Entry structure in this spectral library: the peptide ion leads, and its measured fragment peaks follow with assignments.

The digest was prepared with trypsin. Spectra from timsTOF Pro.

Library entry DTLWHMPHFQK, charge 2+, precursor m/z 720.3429
255.056(15)
261.121(17)
263.128(15)
270.145(13)
277.167(17)
330.156(14) = b3
341.210(22)
359.259(15)
397.163(14)
405.176(16)
422.231(47) = y3
428.188(13)
504.208(14)
511.227(15)
539.739(17)
555.764(29) = y8^2
556.257(30)
560.753(14)
583.253(14) = b9^2
590.298(16)
591.767(16)
598.831(13)
606.777(14)
612.768(15)
613.310(14)
622.775(13)
625.304(20) = a5
627.773(14)
636.279(23)
638.627(15)
638.772(13) = b10-NH3^2
639.318(16) = y5-NH3
640.806(15)
642.325(14)
647.786(25)
653.296(60) = b5
656.347(69) = y5
657.002(14)
657.341(46)
662.827(35) = y10^2
675.804(15)
678.802(16)
694.018(14)
699.344(14)
700.310(14)
711.333(33) = parent-H2O^2
712.326(43)
712.797(20)
722.318(18)
756.339(15) = a6
769.361(13)
779.870(13)
784.331(32) = b6
787.383(100) = y6
815.346(24)
870.425(13)
920.551(14)
924.437(42) = y7
925.444(75)
959.430(14)
1019.436(15)
1110.514(17) = y8
1111.501(14)
1167.522(24)
Conf.: 0.99